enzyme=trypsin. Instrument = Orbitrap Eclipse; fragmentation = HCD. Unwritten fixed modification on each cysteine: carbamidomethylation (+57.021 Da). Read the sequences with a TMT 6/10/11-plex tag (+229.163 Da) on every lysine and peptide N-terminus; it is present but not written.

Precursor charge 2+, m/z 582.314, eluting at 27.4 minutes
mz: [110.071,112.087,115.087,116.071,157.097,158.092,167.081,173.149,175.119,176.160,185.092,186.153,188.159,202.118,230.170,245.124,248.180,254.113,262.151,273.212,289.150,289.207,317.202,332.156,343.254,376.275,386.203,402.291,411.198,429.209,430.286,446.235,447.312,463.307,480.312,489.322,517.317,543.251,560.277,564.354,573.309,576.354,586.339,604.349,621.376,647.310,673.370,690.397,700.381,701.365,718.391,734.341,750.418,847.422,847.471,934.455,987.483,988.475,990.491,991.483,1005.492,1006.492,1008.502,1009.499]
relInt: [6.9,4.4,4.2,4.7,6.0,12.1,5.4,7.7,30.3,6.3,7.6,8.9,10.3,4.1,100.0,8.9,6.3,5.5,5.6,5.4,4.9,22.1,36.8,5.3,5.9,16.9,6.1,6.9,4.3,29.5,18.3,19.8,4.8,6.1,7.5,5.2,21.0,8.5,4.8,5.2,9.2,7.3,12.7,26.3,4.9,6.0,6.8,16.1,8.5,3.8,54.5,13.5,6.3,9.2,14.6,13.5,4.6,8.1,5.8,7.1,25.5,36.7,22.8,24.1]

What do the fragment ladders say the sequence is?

Precursor: m/z 582.314; charge: 2+; neutral mass: 1162.613 Da.

y series (read from the C-terminus; start 19.018, water plus a proton):
y1 175.119: +156.101 = R
y2 262.151: +87.032 = S
y4 446.235: +184.084 = a gap that could be P + S
y5 560.277: +114.042 = N
y6 647.310: +87.033 = S
y7 734.341: +87.031 = S
y8 847.422: +113.081 = L/I
Gap from the last y ion to MH+: 316.20 = S with the terminal +229.16

b ions in order from the N-terminus, measured from a proton (1.007):
b1 317.202: +316.195 = S with the terminal +229.16
b2 430.286: +113.084 = L/I
b3 517.317: +87.031 = S
b4 604.349: +87.032 = S
b5 718.391: +114.042 = N

The steps fix SLSSN<gap 184.084>SR, where a mass stands for residues that they leave open. Mass does not tell L from I, so L stands for either.

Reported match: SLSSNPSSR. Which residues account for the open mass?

PS weighs 184.085, for the gap of 184.084.
Whole peptide: calculated 1162.615 Da, measured 1162.613.

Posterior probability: 99%
Labelled peaks: {"imm. R-NH3": 112.087, "internal PS-CO": 157.097, "y1-NH3": 158.092, "internal PS-H2O": 167.081, "y1": 175.119, "internal PS": 185.092, "intact tag": 230.170, "y2-NH3": 245.124, "y2": 262.151, "a1": 289.207, "b1": 317.202, "y3-NH3": 332.156, "a2": 402.291, "y4-NH3": 429.209, "b2": 430.286, "y4": 446.235, "a3": 489.322, "b3": 517.317, "y5-NH3": 543.251, "y5": 560.277, "precursor-H2O 2+": 573.309, "a4": 576.354, "b4-H2O": 586.339, "b4": 604.349, "y6": 647.310, "a5": 690.397, "b5-H2O": 700.381, "b5-NH3": 701.365, "b5": 718.391, "y7": 734.341, "y8": 847.422}